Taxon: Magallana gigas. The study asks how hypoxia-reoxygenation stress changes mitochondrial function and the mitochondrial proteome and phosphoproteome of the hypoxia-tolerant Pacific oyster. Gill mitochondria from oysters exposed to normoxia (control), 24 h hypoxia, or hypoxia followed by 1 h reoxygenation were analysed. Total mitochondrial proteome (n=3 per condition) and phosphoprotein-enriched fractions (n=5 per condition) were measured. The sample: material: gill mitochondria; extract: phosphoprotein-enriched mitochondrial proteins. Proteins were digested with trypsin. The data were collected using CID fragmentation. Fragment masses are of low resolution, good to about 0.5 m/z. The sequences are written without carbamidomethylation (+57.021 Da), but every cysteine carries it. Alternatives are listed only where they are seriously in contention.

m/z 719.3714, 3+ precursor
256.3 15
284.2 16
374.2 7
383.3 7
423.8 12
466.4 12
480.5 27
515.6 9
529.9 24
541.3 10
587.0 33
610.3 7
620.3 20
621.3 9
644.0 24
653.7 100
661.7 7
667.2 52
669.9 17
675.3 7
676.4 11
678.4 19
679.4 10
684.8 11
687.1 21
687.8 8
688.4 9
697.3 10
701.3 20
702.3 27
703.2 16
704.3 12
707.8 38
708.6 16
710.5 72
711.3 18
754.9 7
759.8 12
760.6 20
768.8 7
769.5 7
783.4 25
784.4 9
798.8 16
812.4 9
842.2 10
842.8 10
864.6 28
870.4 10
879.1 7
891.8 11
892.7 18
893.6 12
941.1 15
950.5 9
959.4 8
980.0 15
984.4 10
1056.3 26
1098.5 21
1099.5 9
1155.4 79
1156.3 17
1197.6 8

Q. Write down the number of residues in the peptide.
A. Number of residues: 19.

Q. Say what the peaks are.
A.
  374.2 y3
  620.3 y5
  783.4 y6
  870.4 y7
  984.4 y8
  1098.5 y9
  1197.6 y10
  959.4 b9
  480.5 b9²⁺
  529.9 b10²⁺
  587.0 b11²⁺
  644.0 b12²⁺
  687.8 b13²⁺
  768.8 b14²⁺
  842.8 b15²⁺
  891.8 b16²⁺
  678.4 b13-H2O²⁺
  423.8 b8²⁺ or b12-H2O³⁺
  621.3 y5 iso1
  784.4 y6 iso1
  1099.5 y9 iso1

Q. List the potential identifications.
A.
1. GVTLSHHNIVNNSYFVAQR | very strong, 99%

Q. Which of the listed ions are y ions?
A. y3, y5, y6, y7, y8, y9 and y10.